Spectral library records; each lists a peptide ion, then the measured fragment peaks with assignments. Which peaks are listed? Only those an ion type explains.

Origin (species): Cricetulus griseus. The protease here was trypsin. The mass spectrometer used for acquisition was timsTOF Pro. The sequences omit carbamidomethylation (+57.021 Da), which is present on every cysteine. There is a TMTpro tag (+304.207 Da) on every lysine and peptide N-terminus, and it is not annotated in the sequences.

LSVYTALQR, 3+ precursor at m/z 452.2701
136.077(100) = immonium Y
303.176(1) = y2
305.216(6) = tag ion
390.301(7) = a1
399.237(2) = y3-NH3
416.262(5) = y3
418.296(12) = b1
477.337(4) = a2
487.315(13) = b2-H2O
505.329(26) = b2
570.335(1) = y5-H2O
576.404(4) = a3
588.345(13) = y5
604.401(4) = b3
751.420(3) = y6
Est. probability: 99%

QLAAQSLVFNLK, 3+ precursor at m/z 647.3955
120.081(100) = immonium F
305.213(25) = tag ion
433.274(43) = b1
451.319(57) = y1
518.358(10) = a2
546.356(62) = b2
564.401(23) = y2
589.399(8) = a3
617.395(77) = b3
660.433(10) = y3-H2O
661.418(23) = y3-NH3
678.447(39) = y3
688.432(64) = b4
816.489(20) = b5
825.510(21) = y4
885.515(43) = b6-H2O
903.519(17) = b6
924.572(7) = y5
998.589(7) = b7-H2O
Est. probability: 99%